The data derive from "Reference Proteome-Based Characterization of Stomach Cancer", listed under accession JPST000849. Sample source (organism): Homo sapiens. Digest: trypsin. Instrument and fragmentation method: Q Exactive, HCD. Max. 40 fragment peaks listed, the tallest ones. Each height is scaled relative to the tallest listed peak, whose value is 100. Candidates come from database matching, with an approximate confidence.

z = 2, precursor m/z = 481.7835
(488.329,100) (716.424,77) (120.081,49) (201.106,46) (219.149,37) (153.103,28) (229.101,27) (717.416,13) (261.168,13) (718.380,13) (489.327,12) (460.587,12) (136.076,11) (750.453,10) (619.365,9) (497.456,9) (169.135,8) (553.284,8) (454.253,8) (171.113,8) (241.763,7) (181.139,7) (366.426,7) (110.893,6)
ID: VFPMPLPR(+6.02)
Confidence: 99%
Mods: a heavy SILAC label on R8; Molecular formula: C40[13C]6H73N11O9S; Protein: Condensin complex subunit 2 (NCAPH, Q15003); Location: 33-40; Protein's organism: Homo sapiens; Neutral mass: 961.552 Da
Peaks accounted for: 120.081 (imm. F), 181.139 (y1), 201.106 (int. PM-28), 219.149 (a2), 229.101 (int. PM), 261.168 (y2-17), 488.329 (y4), 619.365 (y5), 716.424 (y6)